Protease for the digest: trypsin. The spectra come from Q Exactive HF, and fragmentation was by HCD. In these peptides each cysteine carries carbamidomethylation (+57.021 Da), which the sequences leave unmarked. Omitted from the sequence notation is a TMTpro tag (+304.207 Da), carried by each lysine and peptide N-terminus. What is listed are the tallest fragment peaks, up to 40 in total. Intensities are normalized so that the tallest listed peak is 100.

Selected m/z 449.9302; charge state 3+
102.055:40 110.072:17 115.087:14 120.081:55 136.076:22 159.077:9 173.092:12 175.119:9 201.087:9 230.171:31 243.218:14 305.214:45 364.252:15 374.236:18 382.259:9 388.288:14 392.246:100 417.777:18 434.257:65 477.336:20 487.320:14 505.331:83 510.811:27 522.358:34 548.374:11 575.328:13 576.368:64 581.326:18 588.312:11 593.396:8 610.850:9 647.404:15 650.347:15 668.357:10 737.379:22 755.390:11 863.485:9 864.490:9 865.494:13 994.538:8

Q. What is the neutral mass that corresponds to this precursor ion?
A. The expression (m/z − 1.00728) × 3 evaluates to 1346.769 Da.

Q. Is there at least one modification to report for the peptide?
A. The answer is no.

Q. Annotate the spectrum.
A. 102.055 immonium E, 120.081 immonium F, 159.077 int SA, 305.214 intact tag, 434.257 b1, 505.331 y2-NH3, 522.358 y2, 576.368 y3-NH3, 581.326 b2, 593.396 y3, 650.347 b3-H2O, 668.357 b3, 737.379 b4-H2O, 755.390 b4

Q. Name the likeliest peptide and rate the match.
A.
1) EFSSAAK (95%)

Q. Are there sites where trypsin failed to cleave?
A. None were missed.